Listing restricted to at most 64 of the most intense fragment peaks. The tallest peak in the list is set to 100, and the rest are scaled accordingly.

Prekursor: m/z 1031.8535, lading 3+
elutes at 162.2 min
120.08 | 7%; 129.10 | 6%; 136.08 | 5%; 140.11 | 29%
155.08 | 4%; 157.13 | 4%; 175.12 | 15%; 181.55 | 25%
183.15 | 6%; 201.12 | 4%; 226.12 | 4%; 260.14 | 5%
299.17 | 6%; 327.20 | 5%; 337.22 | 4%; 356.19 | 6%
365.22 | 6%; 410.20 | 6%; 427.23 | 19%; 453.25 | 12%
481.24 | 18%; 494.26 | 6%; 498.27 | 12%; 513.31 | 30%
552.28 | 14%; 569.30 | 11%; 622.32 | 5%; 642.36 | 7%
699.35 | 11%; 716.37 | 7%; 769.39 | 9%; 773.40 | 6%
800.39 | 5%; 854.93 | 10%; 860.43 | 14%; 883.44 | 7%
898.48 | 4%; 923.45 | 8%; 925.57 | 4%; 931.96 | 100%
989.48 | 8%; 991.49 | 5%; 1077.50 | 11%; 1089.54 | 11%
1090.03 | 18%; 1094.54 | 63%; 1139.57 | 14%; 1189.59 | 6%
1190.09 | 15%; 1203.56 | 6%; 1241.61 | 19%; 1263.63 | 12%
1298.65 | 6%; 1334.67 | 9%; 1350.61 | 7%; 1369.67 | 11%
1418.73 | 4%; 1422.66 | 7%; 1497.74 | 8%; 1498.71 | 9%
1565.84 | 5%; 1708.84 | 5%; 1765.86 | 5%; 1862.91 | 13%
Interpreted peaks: imm F 120.08, internal PG 155.08, y1 175.12, internal TV 201.12, internal PQ 226.12, internal NK[Propionyl] 299.17, internal K[Propionyl]AA 327.20, internal GNK[Propionyl] 356.19, internal PGPL 365.22, b4-NH3 410.20, b4 427.23, b5-NH3 481.24, internal PGPLE 494.26, b5 498.27, y4 513.31, b6-NH3 552.28, b6 569.30, internal PGPLEQ 622.32, y5 642.36, b7-NH3 699.35, b7 716.37, y6 773.40, b8-NH3 800.39, y14++ 854.93, y7 860.43, y15++ 883.44, b9-H2O 898.48, y16-NH3++ 923.45, y16++ 931.96, y17++ 989.48, y9-NH3 1077.50, y19++ 1089.54, y19++ 13C 1090.03, y9 1094.54, y21++ 1189.59, y21++ 13C 1190.09, y10 1241.61, y23++ 1298.65, y11 1369.67, y12 1498.71, y14 1708.84, y15 1765.86, y16 1862.91
Ranking: {"AGNK[Propionyl]AAFTVSLDPGPLEQFPHSMEPQLR": "90%"}
Molecular formula: C138H213N37O42S
Precursor mass error: -0.1 ppm
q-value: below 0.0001
Species: Homo sapiens
Precursor neutral mass: 3092.539 Da
Order not shown by the fragments: A1-K4, T8-V9, S10-L11, P15-L16, P20-H21, P25-L27

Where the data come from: The study's record names Escherichia coli and Homo sapiens. Experimental condition: strain: A549; material: cells; treatment: 4% formaldehyde fixation; dose: 1 mM labeling reagent; time: 30 min labeling; medium: Ham's F-12K with 10% FBS. The protease here was trypsin. The fragmentation method was HCD, and the measurements were made on Orbitrap Eclipse.